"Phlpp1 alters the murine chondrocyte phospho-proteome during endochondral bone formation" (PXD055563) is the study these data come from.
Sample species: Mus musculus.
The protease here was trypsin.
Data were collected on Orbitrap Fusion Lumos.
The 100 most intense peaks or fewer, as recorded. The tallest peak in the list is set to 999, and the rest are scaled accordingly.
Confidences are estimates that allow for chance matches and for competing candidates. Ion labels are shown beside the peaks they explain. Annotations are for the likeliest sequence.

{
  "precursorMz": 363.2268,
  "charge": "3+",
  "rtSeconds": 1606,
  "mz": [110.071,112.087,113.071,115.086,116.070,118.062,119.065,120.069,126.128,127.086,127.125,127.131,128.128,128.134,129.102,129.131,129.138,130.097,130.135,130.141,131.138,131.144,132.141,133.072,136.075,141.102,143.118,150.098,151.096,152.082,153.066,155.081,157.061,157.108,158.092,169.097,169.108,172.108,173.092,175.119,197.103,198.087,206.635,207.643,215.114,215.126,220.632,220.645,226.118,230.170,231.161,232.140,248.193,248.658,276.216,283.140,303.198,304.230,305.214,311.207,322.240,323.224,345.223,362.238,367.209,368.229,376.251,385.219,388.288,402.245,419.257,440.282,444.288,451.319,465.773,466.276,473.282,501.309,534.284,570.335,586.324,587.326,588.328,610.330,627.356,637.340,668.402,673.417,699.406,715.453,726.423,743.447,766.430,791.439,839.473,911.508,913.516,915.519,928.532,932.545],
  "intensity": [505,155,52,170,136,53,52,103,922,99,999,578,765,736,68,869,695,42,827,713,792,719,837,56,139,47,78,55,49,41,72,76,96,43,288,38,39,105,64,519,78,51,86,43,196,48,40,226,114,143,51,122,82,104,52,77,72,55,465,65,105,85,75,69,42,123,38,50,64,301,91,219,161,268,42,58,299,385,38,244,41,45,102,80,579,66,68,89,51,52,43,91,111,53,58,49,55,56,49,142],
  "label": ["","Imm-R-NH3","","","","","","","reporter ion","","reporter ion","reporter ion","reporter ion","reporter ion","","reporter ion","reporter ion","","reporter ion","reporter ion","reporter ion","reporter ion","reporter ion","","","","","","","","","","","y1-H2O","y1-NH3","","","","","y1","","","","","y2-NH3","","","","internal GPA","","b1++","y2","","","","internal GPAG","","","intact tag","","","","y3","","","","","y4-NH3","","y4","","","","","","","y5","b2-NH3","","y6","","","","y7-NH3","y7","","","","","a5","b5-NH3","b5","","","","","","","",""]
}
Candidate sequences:
#1 [TMTpro]-RGPAGIGR - secure
Mods: a TMTpro tag on the N-terminus | Chemical formula: C40[13C]7H83N15[15N]2O12 | Calculated monoisotopic mass: 1086.6583 Da | Precursor mass error: +0.3 ppm | Share of listed intensity explained: 70% | Bonds covered: 7 of 7 | Source protein: Mitochondrial inner membrane m-AAA protease component AFG3L2 (Afg3l2, Q8JZQ2) | Organism: Mus musculus | Measured neutral mass: 1086.659 Da | Order taken from the database: none